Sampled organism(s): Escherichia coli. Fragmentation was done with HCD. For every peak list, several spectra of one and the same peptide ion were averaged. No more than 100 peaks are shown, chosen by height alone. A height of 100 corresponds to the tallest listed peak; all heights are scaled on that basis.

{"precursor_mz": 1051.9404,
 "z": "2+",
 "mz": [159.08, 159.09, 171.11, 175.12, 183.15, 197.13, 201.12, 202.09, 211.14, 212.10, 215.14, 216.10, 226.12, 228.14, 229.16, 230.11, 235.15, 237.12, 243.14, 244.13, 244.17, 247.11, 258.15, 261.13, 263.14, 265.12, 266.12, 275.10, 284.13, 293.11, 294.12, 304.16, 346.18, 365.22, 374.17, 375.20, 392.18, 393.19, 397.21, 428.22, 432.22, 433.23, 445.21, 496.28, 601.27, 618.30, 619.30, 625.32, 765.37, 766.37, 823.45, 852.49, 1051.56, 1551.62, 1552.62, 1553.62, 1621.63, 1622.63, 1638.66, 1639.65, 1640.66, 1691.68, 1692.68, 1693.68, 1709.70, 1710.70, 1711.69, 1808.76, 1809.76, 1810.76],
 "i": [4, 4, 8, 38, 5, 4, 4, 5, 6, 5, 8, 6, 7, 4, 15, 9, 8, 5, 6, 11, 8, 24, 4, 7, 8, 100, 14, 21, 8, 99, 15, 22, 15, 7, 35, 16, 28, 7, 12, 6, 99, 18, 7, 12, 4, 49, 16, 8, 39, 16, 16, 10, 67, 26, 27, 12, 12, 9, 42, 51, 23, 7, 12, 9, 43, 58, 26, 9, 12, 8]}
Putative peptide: EYVASCFNTYGCFWGAER
Reliability: highly likely, 90%
Other contenders: none
PTMs: none
Elemental formula: C95H127N23O28S2
Calculated mass: 2101.8662 Da
Explained intensity: 50%
Cleavages seen: 8 of 17
Protein match: Ferrichrome outer membrane transporter/phage receptor (fhuA, P06971)
Location: 720-737
Protein's organism: Escherichia coli
Peak identities: 159.08 (internal-AS), 159.09 (W immonium), 171.11 (internal-VA), 175.12 (y1), 216.10 (internal-NT), 235.15 (internal-YV-CO), 258.15 (internal-VAS), 263.14 (internal-YV), 265.12 (a2), 266.12 (a2 isotope), 275.10 (b2-H2O), 293.11 (b2), 294.12 (b2 isotope), 304.16 (y2), 374.17 (b3-H2O), 375.20 (y3), 392.18 (b3), 393.19 (b3 isotope), 432.22 (y4), 433.23 (y4 isotope), 445.21 (b4-H2O), 601.27 (y5-NH3), 618.30 (y5), 619.30 (y5 isotope), 765.37 (y6), 766.37 (y6 isotope)